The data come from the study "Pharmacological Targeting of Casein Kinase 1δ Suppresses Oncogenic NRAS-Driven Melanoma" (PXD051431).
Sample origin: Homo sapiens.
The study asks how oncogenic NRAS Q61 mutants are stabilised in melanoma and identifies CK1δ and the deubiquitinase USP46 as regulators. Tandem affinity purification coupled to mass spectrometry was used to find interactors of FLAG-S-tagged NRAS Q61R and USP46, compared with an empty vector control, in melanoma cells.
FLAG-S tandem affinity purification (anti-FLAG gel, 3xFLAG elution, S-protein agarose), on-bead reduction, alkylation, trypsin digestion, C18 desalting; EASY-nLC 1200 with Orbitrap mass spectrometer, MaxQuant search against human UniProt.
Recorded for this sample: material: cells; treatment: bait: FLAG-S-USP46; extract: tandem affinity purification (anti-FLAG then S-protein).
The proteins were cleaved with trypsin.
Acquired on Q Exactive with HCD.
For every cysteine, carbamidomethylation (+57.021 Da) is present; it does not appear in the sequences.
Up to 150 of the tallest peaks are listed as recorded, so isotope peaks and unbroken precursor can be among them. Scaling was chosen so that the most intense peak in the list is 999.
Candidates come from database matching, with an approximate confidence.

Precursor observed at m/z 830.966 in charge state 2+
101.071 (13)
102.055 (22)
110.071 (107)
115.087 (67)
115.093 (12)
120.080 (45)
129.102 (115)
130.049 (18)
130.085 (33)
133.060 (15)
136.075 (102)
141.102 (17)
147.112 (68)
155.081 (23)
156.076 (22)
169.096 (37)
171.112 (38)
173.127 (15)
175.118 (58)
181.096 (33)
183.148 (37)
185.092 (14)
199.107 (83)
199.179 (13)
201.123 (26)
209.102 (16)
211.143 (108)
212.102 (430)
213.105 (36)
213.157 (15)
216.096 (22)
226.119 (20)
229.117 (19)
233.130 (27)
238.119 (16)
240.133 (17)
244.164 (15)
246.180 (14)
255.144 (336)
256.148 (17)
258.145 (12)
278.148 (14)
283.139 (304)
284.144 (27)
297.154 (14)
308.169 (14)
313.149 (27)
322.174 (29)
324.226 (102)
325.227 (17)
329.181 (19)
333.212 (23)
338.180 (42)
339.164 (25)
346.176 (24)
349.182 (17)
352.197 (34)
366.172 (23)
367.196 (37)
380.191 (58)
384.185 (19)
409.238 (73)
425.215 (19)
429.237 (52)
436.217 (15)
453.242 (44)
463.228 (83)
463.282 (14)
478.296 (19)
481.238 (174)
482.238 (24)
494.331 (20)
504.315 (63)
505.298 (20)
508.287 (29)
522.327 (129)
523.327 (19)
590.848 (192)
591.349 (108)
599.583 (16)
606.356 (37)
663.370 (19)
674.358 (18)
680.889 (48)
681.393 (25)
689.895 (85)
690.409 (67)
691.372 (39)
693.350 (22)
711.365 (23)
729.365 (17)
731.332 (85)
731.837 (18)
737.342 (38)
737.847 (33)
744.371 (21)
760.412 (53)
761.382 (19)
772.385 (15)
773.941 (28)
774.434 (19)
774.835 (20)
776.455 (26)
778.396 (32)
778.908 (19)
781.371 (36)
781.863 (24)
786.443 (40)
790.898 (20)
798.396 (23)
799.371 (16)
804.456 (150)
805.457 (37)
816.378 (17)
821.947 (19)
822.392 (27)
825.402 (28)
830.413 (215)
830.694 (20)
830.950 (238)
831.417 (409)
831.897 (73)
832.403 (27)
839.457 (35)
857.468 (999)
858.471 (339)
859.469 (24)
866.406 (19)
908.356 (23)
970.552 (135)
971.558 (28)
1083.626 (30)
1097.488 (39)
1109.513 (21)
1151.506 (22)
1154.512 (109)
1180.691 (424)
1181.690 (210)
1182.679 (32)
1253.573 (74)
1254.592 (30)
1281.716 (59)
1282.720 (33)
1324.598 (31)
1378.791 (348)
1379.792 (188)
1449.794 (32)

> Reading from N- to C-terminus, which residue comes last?
K = lysine.

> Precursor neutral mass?
The calculation (m/z − 1.00728) × 2 returns 1659.917 Da.

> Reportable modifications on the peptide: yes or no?
No, there is none to report.

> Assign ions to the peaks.
y1+	147.112
y2+	246.180
y3+	333.212
y5+	505.298
y7+	663.370
y8+	760.412
y9+	857.468
y9++	429.237
y10+	970.552
y11+	1083.626
y12+	1180.691
y12++	590.848
y14+	1378.791
y14++	689.895
y16++	773.941
b3+	212.102
b4+	283.139
b5+	380.191
b6+	481.238
b8+	691.372
b9+	804.456
y1-H2O+	129.102
y1-NH3+	130.085
y9-H2O+	839.457
y14-H2O++	680.889
b6-H2O+	463.228
b9-H2O+	786.443
a4+	255.144
a5+	352.197
a6+	453.242
PA-CO internal	141.102
GP internal	155.081
PA internal	169.096
PT-CO internal	171.112
PT-H2O internal	181.096
PL-CO internal	183.148
PS internal	185.092
PT internal	199.107
PL internal	211.143
GPA internal	226.119
ASV-H2O internal	240.133
ASV internal	258.145
PLL internal	324.226
PAPT internal	367.196
PTPLL internal	522.327
b3+ isotope	213.105
a4+ isotope	256.148
b4+ isotope	284.144
PLL internal isotope	325.227
b6+ isotope	482.238
PTPLL internal isotope	523.327
y12++ isotope	591.349
y14-H2O++ isotope	681.393
b9+ isotope	805.457
y9+ isotope	858.471
y9+ 2nd isotope	859.469
y10+ isotope	971.558
y12+ isotope	1181.690
y14+ isotope	1379.792

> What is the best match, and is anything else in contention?
GGPAPTPLLPPSATASVK
Reliability: near certain
Competing matches: nothing close

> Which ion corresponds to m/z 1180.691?
m/z 1180.691 represents y12+, namely the last 12 residues (PLLPPSATASVK), charge 1+.

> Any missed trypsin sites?
It has none.